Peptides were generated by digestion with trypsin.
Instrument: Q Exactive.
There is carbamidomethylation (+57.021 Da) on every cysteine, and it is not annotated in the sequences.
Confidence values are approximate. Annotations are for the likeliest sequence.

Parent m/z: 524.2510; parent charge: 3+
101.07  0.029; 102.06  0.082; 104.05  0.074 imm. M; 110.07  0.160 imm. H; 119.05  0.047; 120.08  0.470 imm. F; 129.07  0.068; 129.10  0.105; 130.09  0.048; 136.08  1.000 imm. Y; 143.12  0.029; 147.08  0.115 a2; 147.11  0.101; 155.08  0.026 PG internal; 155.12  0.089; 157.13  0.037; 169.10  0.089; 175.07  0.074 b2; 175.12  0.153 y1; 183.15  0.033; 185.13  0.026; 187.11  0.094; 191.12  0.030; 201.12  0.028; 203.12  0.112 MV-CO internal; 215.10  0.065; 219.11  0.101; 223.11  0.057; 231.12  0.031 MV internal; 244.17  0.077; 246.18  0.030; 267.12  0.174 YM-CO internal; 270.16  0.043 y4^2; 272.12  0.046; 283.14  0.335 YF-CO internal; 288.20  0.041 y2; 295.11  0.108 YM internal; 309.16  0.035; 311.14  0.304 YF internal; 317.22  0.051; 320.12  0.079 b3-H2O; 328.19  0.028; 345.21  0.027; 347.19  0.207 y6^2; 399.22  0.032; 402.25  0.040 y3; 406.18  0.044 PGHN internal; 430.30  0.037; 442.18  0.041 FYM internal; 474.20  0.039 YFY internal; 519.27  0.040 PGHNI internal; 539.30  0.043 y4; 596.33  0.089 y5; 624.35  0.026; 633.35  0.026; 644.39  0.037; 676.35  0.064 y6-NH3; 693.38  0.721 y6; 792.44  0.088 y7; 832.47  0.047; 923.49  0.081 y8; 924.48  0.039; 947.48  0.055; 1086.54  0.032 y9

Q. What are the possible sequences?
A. SSYFYMVPGHNIR (99%)

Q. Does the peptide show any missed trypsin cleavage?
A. Count: 0.

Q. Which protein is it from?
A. Oxysterol-binding protein (NCU03258, Q7RW03), residues 154 to 166.